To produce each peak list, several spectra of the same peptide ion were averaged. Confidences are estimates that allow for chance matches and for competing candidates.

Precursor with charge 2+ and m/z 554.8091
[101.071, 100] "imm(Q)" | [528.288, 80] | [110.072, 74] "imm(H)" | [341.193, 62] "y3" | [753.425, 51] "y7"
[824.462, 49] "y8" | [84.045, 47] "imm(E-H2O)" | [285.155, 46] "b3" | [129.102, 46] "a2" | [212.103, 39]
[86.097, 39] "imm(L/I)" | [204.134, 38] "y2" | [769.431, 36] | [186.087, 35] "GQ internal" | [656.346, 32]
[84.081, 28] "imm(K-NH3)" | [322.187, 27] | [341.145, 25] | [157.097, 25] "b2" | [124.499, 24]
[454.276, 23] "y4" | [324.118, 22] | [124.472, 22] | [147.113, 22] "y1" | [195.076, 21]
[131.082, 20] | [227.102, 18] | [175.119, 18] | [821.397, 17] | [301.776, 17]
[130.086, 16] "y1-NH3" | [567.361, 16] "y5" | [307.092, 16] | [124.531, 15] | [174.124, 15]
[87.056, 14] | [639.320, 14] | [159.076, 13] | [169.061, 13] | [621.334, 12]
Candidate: VGQAGEILHGK (prob. 99%)
PTMs: none | Chemical formula: C48H81N15O15 | Intensity explained: 57% | Protein match: Bifunctional protein TrpGD (trpGD, P00904) | Protein's organism: Escherichia coli

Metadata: Origin (species): Escherichia coli. The fragmentation method was HCD.